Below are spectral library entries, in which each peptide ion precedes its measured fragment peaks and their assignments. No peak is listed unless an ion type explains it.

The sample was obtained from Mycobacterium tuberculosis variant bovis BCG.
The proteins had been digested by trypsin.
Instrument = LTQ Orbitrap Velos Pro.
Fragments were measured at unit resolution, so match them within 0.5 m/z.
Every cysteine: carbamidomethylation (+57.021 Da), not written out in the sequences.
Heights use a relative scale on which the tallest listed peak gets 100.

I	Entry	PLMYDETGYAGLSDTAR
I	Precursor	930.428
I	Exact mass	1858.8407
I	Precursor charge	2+
| m/z (Th) | abundance | Annotation |
| ----- | ----- | ----- |
| 342.2 | 8 | b3 |
| 347.2 | 12 | y3 |
| 462.2 | 11 | y4 |
| 477.3 | 9 | a4 or y9^2 |
| 505.3 | 11 | b4 |
| 549.3 | 39 | y5 |
| 602.2 | 6 | b5-H2O |
| 620.3 | 37 | b5 |
| 621.4 | 9 | b5 iso1 |
| 662.4 | 19 | y6 |
| 701.3 | 6 | y7-H2O |
| 719.4 | 92 | y7 |
| 720.4 | 17 | y7 iso1 |
| 749.4 | 14 | b6 |
| 790.4 | 100 | y8 |
| 791.4 | 24 | y8 iso1 |
| 825.5 | 9 | y15^2 |
| 832.4 | 19 | b7-H2O |
| 833.3 | 6 | b7-H2O iso1 |
| 850.4 | 19 | b7 |
| 889.5 | 11 | b8-H2O |
| 907.6 | 14 | b8 |
| 908.7 | 9 | b8 iso1 |
| 953.5 | 42 | y9 |
| 954.6 | 13 | y9 iso1 |
| 1010.5 | 95 | y10 |
| 1011.5 | 36 | y10 iso1 |
| 1042.5 | 6 | a9 |
| 1052.4 | 12 | b9-H2O |
| 1070.4 | 19 | b9 |
| 1071.4 | 9 | b9 iso1 |
| 1111.5 | 74 | y11 |
| 1112.6 | 27 | y11 iso1 |
| 1123.5 | 12 | b10-H2O |
| 1124.6 | 6 | b10-H2O iso1 |
| 1141.5 | 29 | b10 |
| 1142.6 | 13 | b10 iso1 |
| 1180.5 | 8 | b11-H2O |
| 1198.5 | 7 | b11 |
| 1222.6 | 9 | y12-H2O |
| 1240.6 | 57 | y12 |
| 1241.6 | 24 | y12 iso1 |
| 1293.7 | 6 | b12-H2O |
| 1311.6 | 18 | b12 |
| 1312.7 | 8 | b12 iso1 |
| 1337.6 | 6 | y13-H2O |
| 1355.6 | 61 | y13 |
| 1356.6 | 24 | y13 iso1 |
| 1398.7 | 6 | b13 |
| 1513.7 | 8 | b14 |
| 1514.7 | 7 | b14 iso1 |
| 1518.7 | 45 | y14 |
| 1519.7 | 27 | y14 iso1 |
| 1649.8 | 25 | y15 |
| 1650.8 | 18 | y15 iso1 |
END
Estimated confidence: high, 99%

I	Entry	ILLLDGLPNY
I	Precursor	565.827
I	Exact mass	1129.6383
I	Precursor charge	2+
| m/z (Th) | abundance | Annotation |
| ----- | ----- | ----- |
| 182.1 | 4 | y1 |
| 227.2 | 3 | b2 |
| 340.3 | 7 | b3 |
| 376.2 | 11 | y3-NH3 |
| 393.1 | 100 | y3 |
| 394.2 | 11 | y3 iso1 |
| 453.4 | 8 | b4 |
| 506.4 | 9 | y4 |
| 625.4 | 10 | b6 |
| 678.3 | 13 | y6 |
| 710.5 | 7 | a7 |
| 738.5 | 79 | b7 |
| 739.5 | 18 | b7 iso1 |
| 791.4 | 4 | y7 |
| 904.4 | 9 | y8 |
| 949.6 | 15 | b9 |
END
Estimated confidence: high, 99%